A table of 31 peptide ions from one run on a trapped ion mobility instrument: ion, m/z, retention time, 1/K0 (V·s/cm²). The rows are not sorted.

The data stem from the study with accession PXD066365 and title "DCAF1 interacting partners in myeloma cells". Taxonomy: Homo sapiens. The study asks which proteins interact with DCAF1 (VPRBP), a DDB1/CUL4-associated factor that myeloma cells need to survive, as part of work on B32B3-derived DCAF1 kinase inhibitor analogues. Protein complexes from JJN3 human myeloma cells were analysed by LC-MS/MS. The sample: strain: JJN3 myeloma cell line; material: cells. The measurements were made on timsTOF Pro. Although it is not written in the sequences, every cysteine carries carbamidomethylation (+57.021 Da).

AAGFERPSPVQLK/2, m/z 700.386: 52.5 min, 1/K0 0.980
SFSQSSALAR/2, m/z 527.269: 40.5 min, 1/K0 0.848
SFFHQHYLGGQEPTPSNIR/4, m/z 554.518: 63.9 min, 1/K0 0.871
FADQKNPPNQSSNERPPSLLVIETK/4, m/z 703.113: 66.4 min, 1/K0 0.876
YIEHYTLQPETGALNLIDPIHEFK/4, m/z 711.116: 98.7 min, 1/K0 0.979
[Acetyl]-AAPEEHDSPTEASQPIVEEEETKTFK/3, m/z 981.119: 72.4 min, 1/K0 1.030
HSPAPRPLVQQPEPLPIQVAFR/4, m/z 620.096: 85.9 min, 1/K0 0.902
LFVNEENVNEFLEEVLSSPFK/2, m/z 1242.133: 118.8 min, 1/K0 1.319
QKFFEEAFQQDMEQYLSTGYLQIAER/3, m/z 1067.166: 110.5 min, 1/K0 1.069
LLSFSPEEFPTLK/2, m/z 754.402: 98.5 min, 1/K0 1.007
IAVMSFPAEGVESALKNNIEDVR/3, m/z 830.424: 100.5 min, 1/K0 0.961
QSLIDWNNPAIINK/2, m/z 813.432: 90.0 min, 1/K0 1.058
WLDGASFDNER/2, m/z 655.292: 69.8 min, 1/K0 0.923
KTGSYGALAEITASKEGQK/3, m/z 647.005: 49.5 min, 1/K0 0.922
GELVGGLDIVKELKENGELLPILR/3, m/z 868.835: 108.9 min, 1/K0 1.063
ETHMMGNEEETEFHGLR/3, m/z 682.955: 56.1 min, 1/K0 0.913
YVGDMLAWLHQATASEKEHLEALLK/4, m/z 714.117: 109.4 min, 1/K0 0.948
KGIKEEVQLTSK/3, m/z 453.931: 36.5 min, 1/K0 0.771
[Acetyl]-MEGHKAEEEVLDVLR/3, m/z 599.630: 90.0 min, 1/K0 0.847
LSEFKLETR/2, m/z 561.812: 49.6 min, 1/K0 0.894
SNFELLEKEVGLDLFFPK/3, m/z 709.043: 110.7 min, 1/K0 0.958
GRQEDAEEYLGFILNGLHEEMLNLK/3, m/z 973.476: 114.6 min, 1/K0 1.174
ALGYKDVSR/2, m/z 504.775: 34.8 min, 1/K0 0.847
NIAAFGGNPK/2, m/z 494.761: 48.5 min, 1/K0 0.828
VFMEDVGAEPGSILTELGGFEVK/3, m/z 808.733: 111.7 min, 1/K0 1.008
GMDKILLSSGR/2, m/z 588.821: 53.3 min, 1/K0 0.910
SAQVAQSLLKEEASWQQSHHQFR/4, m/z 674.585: 74.8 min, 1/K0 0.884
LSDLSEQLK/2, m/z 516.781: 51.4 min, 1/K0 0.851
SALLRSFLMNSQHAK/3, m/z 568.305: 49.9 min, 1/K0 0.883
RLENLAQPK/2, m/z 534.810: 40.5 min, 1/K0 0.847
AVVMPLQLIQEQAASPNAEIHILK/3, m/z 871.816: 104.0 min, 1/K0 1.049